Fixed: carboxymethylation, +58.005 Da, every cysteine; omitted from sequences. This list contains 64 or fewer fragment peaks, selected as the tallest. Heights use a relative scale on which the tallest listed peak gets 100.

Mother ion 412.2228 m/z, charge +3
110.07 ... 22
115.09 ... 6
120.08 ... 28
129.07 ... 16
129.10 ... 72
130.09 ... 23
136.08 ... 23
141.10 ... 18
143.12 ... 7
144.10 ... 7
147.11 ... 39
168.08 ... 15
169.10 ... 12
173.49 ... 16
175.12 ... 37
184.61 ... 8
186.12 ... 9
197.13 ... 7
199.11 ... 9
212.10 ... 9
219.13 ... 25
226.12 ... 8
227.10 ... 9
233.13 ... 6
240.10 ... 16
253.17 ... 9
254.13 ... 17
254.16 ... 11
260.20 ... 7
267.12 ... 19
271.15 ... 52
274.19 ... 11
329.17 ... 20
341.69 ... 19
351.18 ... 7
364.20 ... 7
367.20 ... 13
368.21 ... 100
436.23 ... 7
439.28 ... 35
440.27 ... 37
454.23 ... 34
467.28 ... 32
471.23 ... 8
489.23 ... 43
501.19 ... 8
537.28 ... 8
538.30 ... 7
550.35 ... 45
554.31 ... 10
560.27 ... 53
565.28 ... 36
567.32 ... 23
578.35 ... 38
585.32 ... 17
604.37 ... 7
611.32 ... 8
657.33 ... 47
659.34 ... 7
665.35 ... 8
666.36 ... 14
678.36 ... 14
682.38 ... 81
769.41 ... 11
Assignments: 147.11 y(1) +K, 489.23 y(5), 560.27 y(6) +A, 657.33 y(7) +P, 329.17 y(7) 2+, 271.15 b(2) +NR, 368.21 b(3) +P, 184.61 b(3) 2+, 233.13 b(4) 2+ +P, 578.35 b(5) +L, 129.10 y(1)-H2O, 130.09 y(1)-NH3, 471.23 y(5)-H2O, 254.13 b(2)-NH3, 351.18 b(3)-NH3, 550.35 a(5), 226.12 internal PAG
ID: NRPPLPAGTN(-nh3)SK
Confidence: moderate
Measured neutral mass: 1233.647 Da

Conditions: Sample species: Homo sapiens. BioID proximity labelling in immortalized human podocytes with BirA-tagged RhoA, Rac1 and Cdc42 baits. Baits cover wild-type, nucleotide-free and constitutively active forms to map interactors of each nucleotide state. Sample conditions: material: immortalized podocytes, streptavidin pulldown; treatment: BioID bait Rac1; genotype: nucleotide-free mutant. Proteins were proteolysed with trypsin. Mass spectrometer: Orbitrap Fusion.